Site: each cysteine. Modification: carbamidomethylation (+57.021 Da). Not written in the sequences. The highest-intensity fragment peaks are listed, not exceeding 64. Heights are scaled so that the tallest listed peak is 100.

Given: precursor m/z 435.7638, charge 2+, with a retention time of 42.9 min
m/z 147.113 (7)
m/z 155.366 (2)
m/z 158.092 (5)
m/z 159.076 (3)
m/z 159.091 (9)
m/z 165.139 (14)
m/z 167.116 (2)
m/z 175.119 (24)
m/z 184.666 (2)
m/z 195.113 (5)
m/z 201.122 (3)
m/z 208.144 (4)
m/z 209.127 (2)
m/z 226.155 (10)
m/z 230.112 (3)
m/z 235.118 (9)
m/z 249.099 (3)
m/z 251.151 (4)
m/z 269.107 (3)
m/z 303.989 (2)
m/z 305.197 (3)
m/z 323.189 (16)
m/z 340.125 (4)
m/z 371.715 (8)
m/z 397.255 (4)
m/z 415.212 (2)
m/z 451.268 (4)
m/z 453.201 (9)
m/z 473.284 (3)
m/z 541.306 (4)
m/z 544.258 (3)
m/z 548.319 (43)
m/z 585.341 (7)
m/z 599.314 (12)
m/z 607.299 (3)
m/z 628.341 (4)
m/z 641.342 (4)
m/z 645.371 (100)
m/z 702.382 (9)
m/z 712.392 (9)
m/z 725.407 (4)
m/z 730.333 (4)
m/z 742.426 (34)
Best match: KPPPYLR, probability 0.99
Modifications: none | Formula: C42H67N11O9 | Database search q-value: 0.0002 | Protein: Ubiquitin/ISG15-conjugating enzyme E2 L6 (UBE2L6, O14933) | Organism: Homo sapiens | Precursor neutral mass: 869.513 Da
Fragment assignments: 175.119 (y1) | 451.268 (y3) | 548.319 (y4) | 645.371 (y5) | 323.189 (y5 2+) | 742.426 (y6) | 371.715 (y6 2+) | 226.155 (b2) | 158.092 (y1-NH3) | 628.341 (y5-NH3) | 208.144 (b2-H2O) | 209.127 (b2-NH3) | 305.197 (b3-H2O) | 167.116 (internal PP-CO) | 195.113 (internal PP)

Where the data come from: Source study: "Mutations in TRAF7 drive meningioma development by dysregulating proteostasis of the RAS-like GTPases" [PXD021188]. The sample under study is from Homo sapiens. Sample details: material: primary meningeal cells; extract: tryptic digest, total proteome. The digesting enzyme was trypsin. Analysis was carried out on Q Exactive HF.